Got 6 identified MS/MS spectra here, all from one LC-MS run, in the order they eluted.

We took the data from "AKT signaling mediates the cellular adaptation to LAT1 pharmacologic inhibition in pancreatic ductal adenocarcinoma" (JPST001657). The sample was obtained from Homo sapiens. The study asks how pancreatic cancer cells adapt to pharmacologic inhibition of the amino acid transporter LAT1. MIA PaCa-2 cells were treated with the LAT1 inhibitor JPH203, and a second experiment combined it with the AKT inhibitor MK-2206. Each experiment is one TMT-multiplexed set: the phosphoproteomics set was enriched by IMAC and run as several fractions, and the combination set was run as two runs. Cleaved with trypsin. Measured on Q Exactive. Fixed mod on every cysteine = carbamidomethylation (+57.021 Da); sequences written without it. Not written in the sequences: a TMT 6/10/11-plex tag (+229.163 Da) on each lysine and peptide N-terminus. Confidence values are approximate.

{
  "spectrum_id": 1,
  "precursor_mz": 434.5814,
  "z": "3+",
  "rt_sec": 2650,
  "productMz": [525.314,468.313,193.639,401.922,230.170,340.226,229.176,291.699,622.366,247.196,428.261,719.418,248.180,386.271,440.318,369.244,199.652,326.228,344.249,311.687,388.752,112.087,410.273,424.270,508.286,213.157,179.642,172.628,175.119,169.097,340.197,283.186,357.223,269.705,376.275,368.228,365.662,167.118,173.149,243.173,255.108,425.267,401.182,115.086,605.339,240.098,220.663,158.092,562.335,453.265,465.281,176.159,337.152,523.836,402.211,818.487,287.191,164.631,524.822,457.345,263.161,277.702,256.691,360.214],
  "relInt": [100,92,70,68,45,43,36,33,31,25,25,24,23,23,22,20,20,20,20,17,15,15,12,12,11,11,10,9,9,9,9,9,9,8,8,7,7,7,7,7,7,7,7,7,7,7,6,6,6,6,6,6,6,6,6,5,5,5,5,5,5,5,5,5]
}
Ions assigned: y1 = 175.119 | b1 = 386.271 | b1^2 = 193.639 | b2^2 = 243.173 | b3^2 = 291.699 | b4^2 = 340.226 | b5^2 = 388.752 | b6^2 = 424.270 | y1-NH3 = 158.092 | y3-H3PO4 = 357.223 | y4-H3PO4 = 428.261 | y4-NH3^2 = 255.108 | y5-H3PO4 = 525.314 | y5-H3PO4^2 = 263.161 | y6-H3PO4 = 622.366 | y6-H3PO4^2 = 311.687 | y7-H3PO4 = 719.418 | y7-H3PO4^2 = 360.214 | y8-H3PO4 = 818.487 | b2-NH3 = 468.313 | b3-NH3^2 = 283.186 | a2 = 457.345 | parent-H3PO4^3 = 401.922 | int. PA = 169.097 | imm. R-NH3 = 112.087 | tag ion = 230.170
Candidates:
  RVPPPALS(ph)R, secure
Elemental formula: C52[13C]4H98N16[15N]O16P | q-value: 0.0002

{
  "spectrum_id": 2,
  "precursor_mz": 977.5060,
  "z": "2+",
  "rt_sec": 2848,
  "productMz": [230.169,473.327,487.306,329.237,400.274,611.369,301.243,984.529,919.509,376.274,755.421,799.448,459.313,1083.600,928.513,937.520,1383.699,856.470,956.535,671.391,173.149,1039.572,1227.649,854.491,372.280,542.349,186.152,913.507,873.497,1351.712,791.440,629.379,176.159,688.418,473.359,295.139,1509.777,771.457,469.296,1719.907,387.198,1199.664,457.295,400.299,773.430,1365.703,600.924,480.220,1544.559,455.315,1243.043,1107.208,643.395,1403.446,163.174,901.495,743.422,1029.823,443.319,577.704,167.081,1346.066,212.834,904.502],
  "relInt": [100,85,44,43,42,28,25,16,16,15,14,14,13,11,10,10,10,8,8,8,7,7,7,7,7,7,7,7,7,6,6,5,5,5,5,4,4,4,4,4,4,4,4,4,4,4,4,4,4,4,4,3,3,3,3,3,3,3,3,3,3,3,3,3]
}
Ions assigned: y1 = 376.274 | y2 = 473.327 | b1 = 329.237 | b2 = 400.274 | b3 = 487.306 | b5 = 671.391 | b6 = 799.448 | b7 = 856.470 | b8 = 984.529 | b9 = 1083.600 | b11 = 1227.649 | y2-H2O = 455.315 | y3-H3PO4 = 542.349 | y4-H3PO4 = 629.379 | y6-H3PO4 = 773.430 | b3-H2O = 469.296 | b13-H3PO4 = 1383.699 | a1 = 301.243 | a2 = 372.280 | a3 = 459.313 | a5 = 643.395 | a6 = 771.457 | a8 = 956.535 | parent-H3PO4^2 = 928.513 | tag ion = 230.169
Candidates:
  VASPSQGQVGSSS(ph)PK, probable
Elemental formula: C74[13C]8H139N20[15N]2O30P

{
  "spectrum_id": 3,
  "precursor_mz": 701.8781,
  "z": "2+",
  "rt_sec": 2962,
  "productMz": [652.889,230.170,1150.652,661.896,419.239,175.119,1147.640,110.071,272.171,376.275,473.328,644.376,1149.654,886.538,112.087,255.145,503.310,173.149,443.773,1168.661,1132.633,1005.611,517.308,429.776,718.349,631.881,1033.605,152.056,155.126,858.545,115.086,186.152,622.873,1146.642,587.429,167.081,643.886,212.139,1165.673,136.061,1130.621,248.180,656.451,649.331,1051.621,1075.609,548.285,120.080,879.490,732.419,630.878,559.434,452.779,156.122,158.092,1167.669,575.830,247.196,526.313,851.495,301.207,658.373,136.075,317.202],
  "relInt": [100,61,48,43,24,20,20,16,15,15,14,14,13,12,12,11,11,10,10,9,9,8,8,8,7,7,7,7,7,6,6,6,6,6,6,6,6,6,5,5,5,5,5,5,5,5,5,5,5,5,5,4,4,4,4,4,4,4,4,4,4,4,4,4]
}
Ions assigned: y1 = 175.119 | y2 = 272.171 | y3 = 419.239 | y4 = 548.285 | y5 = 649.331 | b1 = 587.429 | y1-NH3 = 158.092 | y2-NH3 = 255.145 | y6-H3PO4 = 718.349 | b2-H3PO4 = 656.451 | b4-H3PO4 = 886.538 | b4-H3PO4^2 = 443.773 | b5-H3PO4 = 1033.605 | b5-H3PO4^2 = 517.308 | a1 = 559.434 | parent-H3PO4^2 = 652.889 | imm. R-NH3 = 112.087 | imm. F = 120.080 | tag ion = 230.170
Candidates:
  KS(ph)TEFPR, secure
Elemental formula: C54[13C]8H102N13[15N]2O19P | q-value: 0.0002

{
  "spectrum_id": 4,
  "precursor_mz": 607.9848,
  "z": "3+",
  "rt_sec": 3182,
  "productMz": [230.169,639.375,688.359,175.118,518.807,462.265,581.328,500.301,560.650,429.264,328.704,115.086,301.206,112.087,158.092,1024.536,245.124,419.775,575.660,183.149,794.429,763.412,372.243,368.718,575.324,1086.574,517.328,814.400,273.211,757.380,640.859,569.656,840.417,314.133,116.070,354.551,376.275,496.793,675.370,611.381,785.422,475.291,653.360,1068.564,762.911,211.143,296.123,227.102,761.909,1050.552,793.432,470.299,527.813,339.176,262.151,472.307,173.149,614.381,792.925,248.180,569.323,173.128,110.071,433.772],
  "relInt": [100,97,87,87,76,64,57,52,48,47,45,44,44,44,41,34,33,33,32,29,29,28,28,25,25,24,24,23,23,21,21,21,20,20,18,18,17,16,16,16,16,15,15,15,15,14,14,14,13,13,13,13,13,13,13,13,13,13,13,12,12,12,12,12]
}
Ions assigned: y1 = 175.118 | y2 = 262.151 | y4 = 462.265 | y6 = 688.359 | b1 = 301.206 | b2 = 372.243 | b3 = 429.264 | b4 = 500.301 | b5^2 = 328.704 | b7^2 = 433.772 | y1-NH3 = 158.092 | y2-NH3 = 245.124 | y7-H3PO4 = 757.380 | y10-H3PO4 = 1068.564 | b5-NH3 = 639.375 | b6-NH3^2 = 368.718 | b8-H2O^2 = 475.291 | b9-H3PO4^2 = 518.807 | b12-H3PO4^2 = 675.370 | a1 = 273.211 | a4 = 472.307 | parent-H3PO4^3 = 575.324 | int. PL-CO = 183.149 | int. PL = 211.143 | int. PE = 227.102 | int. PES-H2O = 296.123 | int. PES = 314.133 | imm. R-NH3 = 112.087 | tag ion = 230.169 | parent-H3PO4^3 M+1 = 575.660
Candidates:
  AAGARPLTS(ph)PESLSR, probable
  AAGARPLT(ph)SPESLSR, outside chance
Elemental formula: C71[13C]4H130N22[15N]O27P | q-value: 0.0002

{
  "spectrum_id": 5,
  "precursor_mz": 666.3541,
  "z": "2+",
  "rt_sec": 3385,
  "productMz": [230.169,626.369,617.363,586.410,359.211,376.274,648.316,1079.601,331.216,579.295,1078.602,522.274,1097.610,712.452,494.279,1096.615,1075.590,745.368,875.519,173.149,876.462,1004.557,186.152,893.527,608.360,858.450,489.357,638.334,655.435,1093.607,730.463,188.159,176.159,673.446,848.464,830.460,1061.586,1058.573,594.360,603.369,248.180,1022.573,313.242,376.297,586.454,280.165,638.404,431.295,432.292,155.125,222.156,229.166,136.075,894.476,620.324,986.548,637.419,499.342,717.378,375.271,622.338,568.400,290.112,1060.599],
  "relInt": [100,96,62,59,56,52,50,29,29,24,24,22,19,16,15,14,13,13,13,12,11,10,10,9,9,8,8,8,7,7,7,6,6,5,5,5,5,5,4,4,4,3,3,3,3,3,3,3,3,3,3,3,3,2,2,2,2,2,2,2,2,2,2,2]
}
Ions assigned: y1 = 376.274 | y2 = 489.357 | y3 = 586.410 | b1 = 359.211 | b2 = 522.274 | b3 = 579.295 | y3-H2O = 568.400 | y4-H3PO4 = 655.435 | y5-H3PO4 = 712.452 | y6-H3PO4 = 875.519 | b4-H3PO4 = 648.316 | b5-H3PO4 = 745.368 | b6-H3PO4 = 858.450 | a1 = 331.216 | a2 = 494.279 | parent-H3PO4^2 = 617.363 | imm. Y = 136.075 | tag ion = 230.169
Candidates:
  EYGS(ph)PLK, secure
Elemental formula: C52[13C]8H97N10[15N]2O19P

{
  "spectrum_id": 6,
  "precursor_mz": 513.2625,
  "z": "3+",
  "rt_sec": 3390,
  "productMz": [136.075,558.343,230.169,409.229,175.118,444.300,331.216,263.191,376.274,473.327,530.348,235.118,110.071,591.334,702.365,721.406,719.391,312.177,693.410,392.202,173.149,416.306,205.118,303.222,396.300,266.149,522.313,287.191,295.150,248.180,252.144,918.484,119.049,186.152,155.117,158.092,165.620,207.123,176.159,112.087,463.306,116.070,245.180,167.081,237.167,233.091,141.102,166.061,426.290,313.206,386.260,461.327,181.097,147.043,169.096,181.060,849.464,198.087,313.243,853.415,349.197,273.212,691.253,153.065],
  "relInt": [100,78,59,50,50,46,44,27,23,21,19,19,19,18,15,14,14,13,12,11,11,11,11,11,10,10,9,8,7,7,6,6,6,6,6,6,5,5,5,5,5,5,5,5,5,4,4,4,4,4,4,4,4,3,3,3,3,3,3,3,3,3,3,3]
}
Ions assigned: y1 = 175.118 | y2 = 312.177 | y3 = 409.229 | y3^2 = 205.118 | y4 = 522.313 | b1 = 331.216 | b2 = 444.300 | b3 = 558.343 | b4 = 721.406 | b5 = 849.464 | y1-NH3 = 158.092 | y2-NH3 = 295.150 | y3-NH3 = 392.202 | y5-H3PO4 = 591.334 | y6-H3PO4 = 719.391 | b2-H2O = 426.290 | b6-H3PO4 = 918.484 | a1 = 303.222 | a2 = 416.306 | a3 = 530.348 | a4 = 693.410 | int. PH-CO = 207.123 | int. PH = 235.118 | imm. H = 110.071 | imm. R-NH3 = 112.087 | imm. Y = 136.075 | tag ion = 230.169
Candidates:
  TLNYQS(ph)LPHR, secure
Elemental formula: C62[13C]4H106N18[15N]O21P | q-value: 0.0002